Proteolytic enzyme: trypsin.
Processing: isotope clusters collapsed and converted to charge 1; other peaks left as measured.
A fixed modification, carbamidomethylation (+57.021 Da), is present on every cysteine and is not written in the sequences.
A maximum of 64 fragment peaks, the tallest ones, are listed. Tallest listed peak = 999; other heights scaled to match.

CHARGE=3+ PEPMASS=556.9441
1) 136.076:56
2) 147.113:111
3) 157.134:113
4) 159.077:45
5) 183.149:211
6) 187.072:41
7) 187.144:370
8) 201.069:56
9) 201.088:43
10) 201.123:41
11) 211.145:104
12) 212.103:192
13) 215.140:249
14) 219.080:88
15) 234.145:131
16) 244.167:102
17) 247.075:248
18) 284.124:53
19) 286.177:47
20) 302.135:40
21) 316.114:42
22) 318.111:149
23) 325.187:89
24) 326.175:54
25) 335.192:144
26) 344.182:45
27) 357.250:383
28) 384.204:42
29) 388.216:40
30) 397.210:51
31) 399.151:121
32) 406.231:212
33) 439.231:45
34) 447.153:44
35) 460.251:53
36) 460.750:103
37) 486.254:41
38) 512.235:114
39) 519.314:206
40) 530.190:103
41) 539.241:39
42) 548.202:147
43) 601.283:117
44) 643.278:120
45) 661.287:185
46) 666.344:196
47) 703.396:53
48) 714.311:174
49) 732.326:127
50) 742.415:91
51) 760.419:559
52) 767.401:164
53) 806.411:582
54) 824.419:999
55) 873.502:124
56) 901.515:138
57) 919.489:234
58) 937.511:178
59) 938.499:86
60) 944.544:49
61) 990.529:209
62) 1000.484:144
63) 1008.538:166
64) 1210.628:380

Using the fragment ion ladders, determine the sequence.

Precursor m/z = 556.9441, charge = 3+, neutral mass = 1667.810 Da.

Reading the y ions from the C-terminus, with water plus a proton (19.018) as the start:
y1 147.113: +128.095 = K
y2 234.145: +87.032 = S
y3 335.192: +101.047 = T
y4 406.231: +71.039 = A
y5 519.314: +113.083 = L/I
y6 666.344: +147.030 = M(+15.99)
y7 767.401: +101.057 = T
y8 824.419: +57.018 = G
y9 937.511: +113.092 = L/I
y10 1008.538: +71.027 = A
Whole peptide (MH+) minus the last y ion: 660.28 = an unresolved gap

From a start of one proton (1.007), the b ions read from the N-terminal end:
b2 247.075: +246.068 = a gap that may be D + M (this step gives no order)
b3 318.111: +71.036 = A
b4 447.153: +129.042 = E
b5 548.202: +101.049 = T
b6 661.287: +113.085 = L/I
b7 732.326: +71.039 = A

Combined: [gap 246.068]AETLALGTM[+15.9949]LATSK. These steps give only the mass of each gap. Leu and Ile weigh the same, so both are written L.

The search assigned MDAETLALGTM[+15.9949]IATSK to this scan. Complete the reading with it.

246.068: MD, 246.067 by calculation
The whole peptide comes to 1667.811 Da, against 1667.810 measured.

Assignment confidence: 0.99
Matched peaks: 824.419 y8+; 806.411 y8-H2O+; 760.419 y8-CH4SO+; 187.144 internal TL-CO; 215.140 internal TL; 247.075 b2+; 919.489 y9-H2O+; 406.231 y4+; 990.529 y10-H2O+; 519.314 y5+; 666.344 y6+; 661.287 b6+; 937.511 y9+; 714.311 b7-H2O+; 1008.538 y10+; 767.401 y7+; 318.111 b3+; 548.202 b5+; 335.192 y3+; 234.145 y2+; 732.326 b7+; 873.502 y9-CH4SO+; 643.278 b6-H2O+; 147.113 y1+; 530.190 b5-H2O+; 219.080 a2+; 460.251 y9-H2O++; 703.396 y7-CH4SO+; 284.124 internal AET-H2O; 944.544 y10-CH4SO+; 286.177 internal TLA; 344.182 internal ETL; 159.077 internal GT; 447.153 b4+; 201.088 internal AE; 316.114 internal DAE; 384.204 y7++; 187.072 internal DA; 302.135 internal AET; 388.216 y4-H2O+